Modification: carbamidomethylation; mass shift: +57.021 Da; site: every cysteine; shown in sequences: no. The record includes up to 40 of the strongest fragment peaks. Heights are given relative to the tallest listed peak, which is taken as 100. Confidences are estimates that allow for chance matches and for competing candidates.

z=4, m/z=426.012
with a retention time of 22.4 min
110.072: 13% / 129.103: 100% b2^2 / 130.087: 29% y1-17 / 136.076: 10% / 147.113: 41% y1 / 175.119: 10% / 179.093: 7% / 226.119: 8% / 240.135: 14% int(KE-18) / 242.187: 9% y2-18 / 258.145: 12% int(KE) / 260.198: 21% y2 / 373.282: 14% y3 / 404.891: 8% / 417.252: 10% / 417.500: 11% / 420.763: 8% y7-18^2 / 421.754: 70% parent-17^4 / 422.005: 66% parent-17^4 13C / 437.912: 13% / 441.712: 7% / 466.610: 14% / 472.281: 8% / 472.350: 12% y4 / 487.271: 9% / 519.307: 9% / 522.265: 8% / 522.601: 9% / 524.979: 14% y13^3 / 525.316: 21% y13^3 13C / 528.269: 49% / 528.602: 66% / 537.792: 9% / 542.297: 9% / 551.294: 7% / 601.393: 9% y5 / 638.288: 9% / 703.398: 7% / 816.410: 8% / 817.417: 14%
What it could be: {"KKLKESEEKEVLLK": 0.99}
Mods: none
Elemental formula: C76H137N19O24
Monoisotopic mass: 1700.0084 Da
Protein: Serine/threonine-protein phosphatase 4 regulatory subunit 3A (PPP4R3A, Q6IN85)
Residues whose order the peaks leave open: L3-K9

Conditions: The material is from Homo sapiens. Enzymatic digestion was performed using trypsin. Fragmentation was done with HCD.